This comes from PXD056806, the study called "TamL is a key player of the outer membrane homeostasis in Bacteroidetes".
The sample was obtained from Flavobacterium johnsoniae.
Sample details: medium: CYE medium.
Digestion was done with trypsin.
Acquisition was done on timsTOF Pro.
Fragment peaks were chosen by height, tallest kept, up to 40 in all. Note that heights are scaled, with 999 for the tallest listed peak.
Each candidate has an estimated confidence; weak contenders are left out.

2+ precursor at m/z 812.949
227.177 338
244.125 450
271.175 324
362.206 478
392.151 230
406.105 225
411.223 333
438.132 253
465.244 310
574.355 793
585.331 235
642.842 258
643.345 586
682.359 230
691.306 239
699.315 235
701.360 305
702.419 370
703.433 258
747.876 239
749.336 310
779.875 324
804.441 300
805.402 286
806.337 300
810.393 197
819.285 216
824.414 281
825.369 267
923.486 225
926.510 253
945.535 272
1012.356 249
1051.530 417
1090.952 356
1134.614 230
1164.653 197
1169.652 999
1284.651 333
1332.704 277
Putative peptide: LLNDPEQLQLVSQK (0.99)
Modified residues: none; Chemical formula: C71H121N19O24; Calculated mass: 1623.8832 Da; Matched intensity: 38%; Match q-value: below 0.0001; Measured neutral mass: 1623.883 Da
Assignments: 227.177 -> b2 | 362.206 -> y3 | 574.355 -> y5 | 585.331 -> y10(2+) | 642.842 -> y11(2+) | 702.419 -> y6 | 804.441 -> precursor-NH3(2+) | 810.393 -> b7 | 923.486 -> b8 | 1051.530 -> b9 | 1169.652 -> y10 | 1332.704 -> b12-H2O